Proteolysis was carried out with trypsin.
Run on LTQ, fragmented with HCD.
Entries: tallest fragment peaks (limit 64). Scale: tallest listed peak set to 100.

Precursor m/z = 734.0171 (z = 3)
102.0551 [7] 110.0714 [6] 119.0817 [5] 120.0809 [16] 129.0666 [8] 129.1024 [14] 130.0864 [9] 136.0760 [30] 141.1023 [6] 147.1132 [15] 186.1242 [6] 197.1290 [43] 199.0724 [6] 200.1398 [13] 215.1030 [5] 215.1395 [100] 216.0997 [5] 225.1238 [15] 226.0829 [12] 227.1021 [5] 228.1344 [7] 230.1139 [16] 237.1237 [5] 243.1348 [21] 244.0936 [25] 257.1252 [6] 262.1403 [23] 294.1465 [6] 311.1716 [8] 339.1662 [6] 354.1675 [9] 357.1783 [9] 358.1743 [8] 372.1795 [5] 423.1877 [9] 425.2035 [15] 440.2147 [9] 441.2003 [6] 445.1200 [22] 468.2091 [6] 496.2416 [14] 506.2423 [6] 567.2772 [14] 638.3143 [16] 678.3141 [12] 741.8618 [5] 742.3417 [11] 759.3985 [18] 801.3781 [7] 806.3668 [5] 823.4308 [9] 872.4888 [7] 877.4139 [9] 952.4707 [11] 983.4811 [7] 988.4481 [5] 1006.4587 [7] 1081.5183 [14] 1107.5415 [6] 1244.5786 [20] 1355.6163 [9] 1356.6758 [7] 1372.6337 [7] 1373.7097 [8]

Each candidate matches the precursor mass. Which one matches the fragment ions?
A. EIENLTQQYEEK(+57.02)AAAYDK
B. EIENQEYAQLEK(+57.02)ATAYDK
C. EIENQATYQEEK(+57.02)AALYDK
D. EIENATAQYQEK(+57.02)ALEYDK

A, sequence EIENLTQQYEEK(+57.02)AAAYDK. Matched b and y ions per candidate: 14 for A, 6 for B, 5 for C and 5 for D.

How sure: 90%
Peak annotations:
- a1, 102.06
- y1-H2O, 129.10
- y1-NH3, 130.09
- Y immonium, 136.08
- y1, 147.11
- int(NL-CO), 200.14
- a2, 215.14
- int(EN-CO), 216.10
- b2-H2O, 225.12
- int(EN-H2O), 226.08
- int(NL), 228.13
- int(TQ), 230.11
- b2, 243.13
- int(EN), 244.09
- int(QQ), 257.13
- y2, 262.14
- int(IEN-H2O), 339.17
- b3-H2O, 354.17
- int(IEN), 357.18
- int(TQQ), 358.17
- b3, 372.18
- y3, 425.20
- b4-H2O, 468.21
- y4, 496.24
- y5, 567.28
- y6, 638.31
- y11-NH3++, 678.31
- y12-NH3++, 742.34
- y13++, 801.38
- y7, 823.43
- y8, 952.47
- y9, 1081.52
- y10, 1244.58
- y11-NH3, 1355.62
- y11, 1372.63